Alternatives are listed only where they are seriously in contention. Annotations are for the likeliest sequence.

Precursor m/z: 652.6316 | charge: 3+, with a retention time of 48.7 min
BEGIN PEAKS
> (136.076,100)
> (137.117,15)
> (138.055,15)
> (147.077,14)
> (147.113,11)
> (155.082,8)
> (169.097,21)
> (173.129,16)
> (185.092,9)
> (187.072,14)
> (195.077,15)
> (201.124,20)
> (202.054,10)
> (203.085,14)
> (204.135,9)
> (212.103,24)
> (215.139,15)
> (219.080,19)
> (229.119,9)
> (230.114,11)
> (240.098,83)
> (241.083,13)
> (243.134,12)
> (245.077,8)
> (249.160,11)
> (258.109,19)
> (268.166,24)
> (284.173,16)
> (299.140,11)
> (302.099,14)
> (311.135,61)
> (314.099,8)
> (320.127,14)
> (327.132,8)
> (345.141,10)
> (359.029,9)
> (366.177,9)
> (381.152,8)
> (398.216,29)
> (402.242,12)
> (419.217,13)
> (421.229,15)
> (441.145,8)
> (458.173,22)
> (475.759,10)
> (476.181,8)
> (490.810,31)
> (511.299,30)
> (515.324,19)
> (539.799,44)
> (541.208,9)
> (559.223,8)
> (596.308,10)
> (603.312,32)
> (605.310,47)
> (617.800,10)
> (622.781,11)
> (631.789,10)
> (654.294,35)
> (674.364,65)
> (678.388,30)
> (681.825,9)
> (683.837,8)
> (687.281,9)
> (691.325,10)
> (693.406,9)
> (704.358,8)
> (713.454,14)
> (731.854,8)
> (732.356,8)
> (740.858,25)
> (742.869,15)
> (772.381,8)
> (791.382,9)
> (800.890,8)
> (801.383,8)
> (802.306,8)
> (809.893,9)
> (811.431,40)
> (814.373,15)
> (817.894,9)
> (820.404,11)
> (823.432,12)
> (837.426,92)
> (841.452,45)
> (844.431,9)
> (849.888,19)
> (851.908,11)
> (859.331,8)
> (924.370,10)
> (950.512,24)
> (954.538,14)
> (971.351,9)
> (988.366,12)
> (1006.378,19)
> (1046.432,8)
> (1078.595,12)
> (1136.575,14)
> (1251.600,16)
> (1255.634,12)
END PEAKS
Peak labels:
  136.08 imm Y
  147.11 y1
  187.07 internal-GE
  215.14 internal-EI-28
  219.08 internal-AM[+15.9949]
  230.11 a2
  240.10 b2-18
  241.08 b2-17
  243.13 internal-EI
  258.11 b2
  284.17 y2
  299.14 internal-YY-28
  302.10 internal-DGE
  311.14 b3-18
  320.13 internal-AM[+15.9949]T
  327.13 internal-YY
  345.14 internal-TQD
  398.22 y3
  419.22 y6(2+)
  458.17 b4-18
  475.76 y7(2+)
  476.18 b4
  511.30 y4
  559.22 b5-18
  674.36 y5
  681.83 y11-17(2+)
  687.28 b6-18
  731.85 y12-18(2+)
  732.36 y12-18(2+) M+1
  740.86 y12(2+)
  802.31 b7-18
  814.37 y13(2+)
  817.89 y14-64(2+)
  820.40 y6-17
  837.43 y6
  849.89 y14(2+)
  859.33 b8-18
  950.51 y7
  988.37 b9-18
  1006.38 b9
  1136.58 y9
  1251.60 y10
Best candidate: EQAM[+15.9949]TQDGEIYYINHK 99%
Theoretical neutral mass: 1954.8731 Da | Precursor mass error: -0.1 ppm | Taxon: Homo sapiens | Order not fixed by the main ion series: E1-Q2, T5-Q6, G8-E9

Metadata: Derived from Homo sapiens. The study maps ATR-dependent phosphorylation in human cells under replication stress induced by hydroxyurea. U2OS cells were SILAC-labelled and treated with hydroxyurea with or without the ATR inhibitor VE-821 for 2 h. Phosphopeptides were quantified in two biological experiments. SILAC-labelled U2OS cells; tryptic digest; TiO2 phosphopeptide enrichment (two rounds); SCX fractionation into 5 fractions; LC-MS/MS on Q Exactive. Experimental condition: strain: U2OS; material: cells; time: 2 h; extract: TiO2 phosphopeptide enrichment; method: SILAC; Q Exactive; fraction: TiO2 round 2, SCX fraction 02. Ions fragmented via HCD.